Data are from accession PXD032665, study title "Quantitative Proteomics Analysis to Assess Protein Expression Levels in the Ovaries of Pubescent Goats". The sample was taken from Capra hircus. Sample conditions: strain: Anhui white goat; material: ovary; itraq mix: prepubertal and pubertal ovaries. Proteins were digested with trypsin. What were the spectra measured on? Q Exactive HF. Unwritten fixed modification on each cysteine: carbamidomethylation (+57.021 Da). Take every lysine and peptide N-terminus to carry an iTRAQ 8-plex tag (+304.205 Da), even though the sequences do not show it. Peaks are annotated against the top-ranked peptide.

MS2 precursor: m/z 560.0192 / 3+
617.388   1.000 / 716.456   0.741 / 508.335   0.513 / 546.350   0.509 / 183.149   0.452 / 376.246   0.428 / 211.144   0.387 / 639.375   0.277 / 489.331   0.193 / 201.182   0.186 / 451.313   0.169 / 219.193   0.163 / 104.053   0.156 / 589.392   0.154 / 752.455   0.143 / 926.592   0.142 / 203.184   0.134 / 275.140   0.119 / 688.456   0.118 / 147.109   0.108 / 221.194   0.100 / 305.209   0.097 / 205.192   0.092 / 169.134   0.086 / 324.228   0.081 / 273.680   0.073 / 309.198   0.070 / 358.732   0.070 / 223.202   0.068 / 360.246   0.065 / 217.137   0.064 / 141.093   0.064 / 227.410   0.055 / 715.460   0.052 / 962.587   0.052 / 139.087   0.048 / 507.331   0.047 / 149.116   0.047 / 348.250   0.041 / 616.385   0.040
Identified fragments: y1 +K (451.313), y2 +G (508.335), y3 +M (639.375), y4 +L (752.455), y6 +PL (962.587), b1 +A (376.246), b2 +I (489.331), b3 +G (546.350), b4 +A (617.388), b5 +V (716.456), b7 +PL (926.592), a1 (348.250), a4 (589.392), a5 (688.456), PL-CO internal (183.149), PL internal (211.144), PLL internal (324.228), M immonium (104.053), tag ion (305.209)
Proposed peptides:
1. AIGAVPLLMGK, 0.99
PTMs: only the fixed ones
Molecular formula: C63[13C]14H136N18[15N]2O18S
Calculated mass: 1677.0473 Da
Intensity explained: 76%
Bond coverage: 9 of 10
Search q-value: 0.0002
Residues whose order the peaks leave open: P6-L7